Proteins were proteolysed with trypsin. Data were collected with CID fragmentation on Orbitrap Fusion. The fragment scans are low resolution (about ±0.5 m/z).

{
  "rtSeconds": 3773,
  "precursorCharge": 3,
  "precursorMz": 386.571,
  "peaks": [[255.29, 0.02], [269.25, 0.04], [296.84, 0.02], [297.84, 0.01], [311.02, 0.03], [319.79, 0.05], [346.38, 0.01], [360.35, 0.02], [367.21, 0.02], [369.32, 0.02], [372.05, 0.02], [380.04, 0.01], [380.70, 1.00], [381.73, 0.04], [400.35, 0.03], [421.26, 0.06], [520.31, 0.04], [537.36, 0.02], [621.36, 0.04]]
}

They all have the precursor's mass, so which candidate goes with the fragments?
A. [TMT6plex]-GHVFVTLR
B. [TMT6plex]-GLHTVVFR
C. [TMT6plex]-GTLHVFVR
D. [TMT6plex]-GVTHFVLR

Best fit: B
Series b and y, matched ions: 0 for A, 10 for B, 4 for C and 0 for D.

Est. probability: 95%
Fragment annotation:
421.26,y3
520.31,y4
621.36,y5
400.35,b2
537.36,b3
269.25,b3^2+
319.79,b4^2+
360.35,b5-18^2+
380.70,precursor-18^3+